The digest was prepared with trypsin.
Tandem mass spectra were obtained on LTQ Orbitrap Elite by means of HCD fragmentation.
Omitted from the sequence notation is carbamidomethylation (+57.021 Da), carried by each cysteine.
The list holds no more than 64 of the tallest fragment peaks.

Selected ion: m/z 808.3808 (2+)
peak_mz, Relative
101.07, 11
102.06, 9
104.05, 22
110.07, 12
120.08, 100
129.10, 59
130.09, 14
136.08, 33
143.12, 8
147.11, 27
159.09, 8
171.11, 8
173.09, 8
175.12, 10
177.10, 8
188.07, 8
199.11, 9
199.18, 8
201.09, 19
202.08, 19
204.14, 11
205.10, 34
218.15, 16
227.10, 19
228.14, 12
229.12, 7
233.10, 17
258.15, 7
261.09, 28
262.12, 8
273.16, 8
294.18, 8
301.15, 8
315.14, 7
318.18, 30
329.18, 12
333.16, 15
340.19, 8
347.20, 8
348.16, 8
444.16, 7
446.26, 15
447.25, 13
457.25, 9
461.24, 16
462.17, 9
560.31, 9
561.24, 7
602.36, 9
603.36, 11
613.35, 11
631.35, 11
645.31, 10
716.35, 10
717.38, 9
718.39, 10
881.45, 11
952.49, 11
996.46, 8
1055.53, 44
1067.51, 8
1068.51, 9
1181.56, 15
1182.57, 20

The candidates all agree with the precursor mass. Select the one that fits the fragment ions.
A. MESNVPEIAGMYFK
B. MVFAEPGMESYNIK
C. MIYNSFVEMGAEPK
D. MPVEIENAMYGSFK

It is A, MESNVPEIAGMYFK. b and y ions matched: 9 for A, 1 for B, 1 for C and 2 for D.

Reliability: 99%
Peak annotations:
102.06 → E immonium
104.05 → M immonium
120.08 → F immonium
129.10 → y1-H2O
130.09 → y1-NH3
136.08 → Y immonium
147.11 → y1
233.10 → a2
261.09 → b2
294.18 → y2
301.15 → internal SNV
340.19 → internal PEI
444.16 → b4-H2O
457.25 → y3
462.17 → b4
561.24 → b5
645.31 → y5
716.35 → y6
1055.53 → y9